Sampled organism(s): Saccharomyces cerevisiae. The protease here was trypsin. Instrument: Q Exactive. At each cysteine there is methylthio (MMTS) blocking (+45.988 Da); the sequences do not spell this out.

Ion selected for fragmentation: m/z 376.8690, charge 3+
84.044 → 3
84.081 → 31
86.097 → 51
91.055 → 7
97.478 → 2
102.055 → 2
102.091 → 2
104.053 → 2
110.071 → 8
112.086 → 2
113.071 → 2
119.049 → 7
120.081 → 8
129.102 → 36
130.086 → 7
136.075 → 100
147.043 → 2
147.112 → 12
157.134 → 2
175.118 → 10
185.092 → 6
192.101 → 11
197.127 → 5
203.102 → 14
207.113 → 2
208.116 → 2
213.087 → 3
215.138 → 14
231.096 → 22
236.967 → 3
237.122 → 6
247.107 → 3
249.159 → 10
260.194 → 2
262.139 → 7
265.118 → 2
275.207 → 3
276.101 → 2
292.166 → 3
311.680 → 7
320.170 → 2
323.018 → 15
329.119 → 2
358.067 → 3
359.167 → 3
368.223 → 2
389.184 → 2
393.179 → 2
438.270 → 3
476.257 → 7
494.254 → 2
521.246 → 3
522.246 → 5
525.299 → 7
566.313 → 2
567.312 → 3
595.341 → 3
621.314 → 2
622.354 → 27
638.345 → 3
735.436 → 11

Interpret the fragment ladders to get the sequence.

The 3+ precursor at m/z 376.8690 corresponds to a neutral mass of 1127.585 Da.

The y-ion series, read from the C-terminus, with a start of 19.018 (water plus a proton):
y1 147.112: +128.094 = K
y2 275.207: +128.095 = K
y3 438.270: +163.063 = Y
y4 525.299: +87.029 = S
y5 622.354: +97.055 = P
y6 735.436: +113.082 = L/I
Subtracting the last y ion from MH+: 393.16 = residues left unassigned

The steps fix <gap 393.16>LPSYKK, where a mass stands for residues that they leave open. L = Leu or Ile.

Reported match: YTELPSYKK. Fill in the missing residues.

393.16: YTE, 393.154 by calculation
Whole peptide: calculated 1127.586 Da, measured 1127.585.

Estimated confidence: high, 99%
Fragment ions: 84.044 = E-H2O immonium | 84.081 = K-NH3 immonium | 86.097 = L/I immonium | 102.055 = E immonium | 129.102 = y1-H2O+ | 130.086 = y1-NH3+ | 136.075 = Y immonium | 147.112 = y1+ | 185.092 = internal PS | 203.102 = internal TE-CO | 213.087 = internal TE-H2O | 231.096 = internal TE | 237.122 = a2+ | 247.107 = b2-H2O+ | 265.118 = b2+ | 275.207 = y2+ | 292.166 = internal YK | 311.680 = y5++ | 368.223 = y6++ | 438.270 = y3+ | 525.299 = y4+ | 622.354 = y5+ | 735.436 = y6+